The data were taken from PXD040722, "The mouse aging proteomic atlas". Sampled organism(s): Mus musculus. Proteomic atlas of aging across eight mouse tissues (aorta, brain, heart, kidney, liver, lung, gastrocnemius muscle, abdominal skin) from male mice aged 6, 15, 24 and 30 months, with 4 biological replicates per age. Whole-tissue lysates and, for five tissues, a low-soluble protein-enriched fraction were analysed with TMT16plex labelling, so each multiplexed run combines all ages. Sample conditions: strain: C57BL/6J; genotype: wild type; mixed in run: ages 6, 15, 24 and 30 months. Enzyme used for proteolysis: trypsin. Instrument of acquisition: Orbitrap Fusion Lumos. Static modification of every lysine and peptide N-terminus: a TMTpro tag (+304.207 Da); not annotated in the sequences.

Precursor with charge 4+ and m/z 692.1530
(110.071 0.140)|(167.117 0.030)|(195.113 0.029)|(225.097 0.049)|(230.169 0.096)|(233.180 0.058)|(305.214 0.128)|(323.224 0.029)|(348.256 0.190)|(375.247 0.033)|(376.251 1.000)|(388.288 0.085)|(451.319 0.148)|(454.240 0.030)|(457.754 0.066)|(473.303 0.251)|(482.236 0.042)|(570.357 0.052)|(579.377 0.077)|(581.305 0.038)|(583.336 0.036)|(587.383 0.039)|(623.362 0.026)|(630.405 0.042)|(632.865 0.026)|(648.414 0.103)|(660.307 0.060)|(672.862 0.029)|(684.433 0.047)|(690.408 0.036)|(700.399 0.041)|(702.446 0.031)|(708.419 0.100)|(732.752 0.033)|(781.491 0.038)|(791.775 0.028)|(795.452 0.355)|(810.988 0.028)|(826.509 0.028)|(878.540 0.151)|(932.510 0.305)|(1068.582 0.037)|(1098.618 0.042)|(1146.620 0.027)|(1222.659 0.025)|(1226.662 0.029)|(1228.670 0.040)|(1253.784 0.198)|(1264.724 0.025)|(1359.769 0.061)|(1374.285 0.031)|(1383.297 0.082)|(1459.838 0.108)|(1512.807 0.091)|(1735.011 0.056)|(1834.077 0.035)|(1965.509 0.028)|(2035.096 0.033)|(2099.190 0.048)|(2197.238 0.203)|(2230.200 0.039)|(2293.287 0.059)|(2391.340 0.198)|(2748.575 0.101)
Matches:
#1 APPPPGKPAAQNVHSEQK (prob. 99%)
Modifications: only the fixed ones; Chemical formula: C105[13C]21H204N28[15N]6O34; Mass error: +0.8 ppm; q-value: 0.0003; Neutral mass: 2764.583 Da
Peak labels:
(110.071 0.140) [H immonium]|(167.117 0.030) [internal-PP-CO]|(195.113 0.029) [internal-PP]|(225.097 0.049) [internal-HS]|(230.169 0.096) [unknown]|(233.180 0.058) [unknown]|(305.214 0.128) [tag ion]|(323.224 0.029) [unknown]|(348.256 0.190) [a1]|(375.247 0.033) [unknown]|(376.251 1.000) [b1]|(388.288 0.085) [unknown]|(451.319 0.148) [y1]|(454.240 0.030) [unknown]|(457.754 0.066) [y5-H2O++]|(473.303 0.251) [b2]|(482.236 0.042) [internal-PAAQN]|(570.357 0.052) [b3]|(579.377 0.077) [y2]|(581.305 0.038) [internal-PAAQNV]|(583.336 0.036) [unknown]|(587.383 0.039) [internal-PGK]|(623.362 0.026) [unknown]|(630.405 0.042) [unknown]|(632.865 0.026) [unknown]|(648.414 0.103) [unknown]|(660.307 0.060) [unknown]|(672.862 0.029) [y9++]|(684.433 0.047) [internal-PPGK]|(690.408 0.036) [y3-H2O]|(700.399 0.041) [y14+++]|(702.446 0.031) [unknown]|(708.419 0.100) [y3]|(732.752 0.033) [y15+++]|(781.491 0.038) [internal-PPPGK]|(791.775 0.028) [unknown]|(795.452 0.355) [y4]|(810.988 0.028) [b11++]|(826.509 0.028) [internal-PGKPAA]|(878.540 0.151) [internal-PPPPGK]|(932.510 0.305) [y5]|(1068.582 0.037) [unknown]|(1098.618 0.042) [y15++]|(1146.620 0.027) [unknown]|(1222.659 0.025) [unknown]|(1226.662 0.029) [unknown]|(1228.670 0.040) [unknown]|(1253.784 0.198) [b7]|(1264.724 0.025) [unknown]|(1359.769 0.061) [unknown]|(1374.285 0.031) [unknown]|(1383.297 0.082) [precursor++]|(1459.838 0.108) [unknown]|(1512.807 0.091) [y11]|(1735.011 0.056) [b12]|(1834.077 0.035) [b13]|(1965.509 0.028) [unknown]|(2035.096 0.033) [unknown]|(2099.190 0.048) [y14]|(2197.238 0.203) [unknown]|(2230.200 0.039) [unknown]|(2293.287 0.059) [y16]|(2391.340 0.198) [unknown]|(2748.575 0.101) [unknown]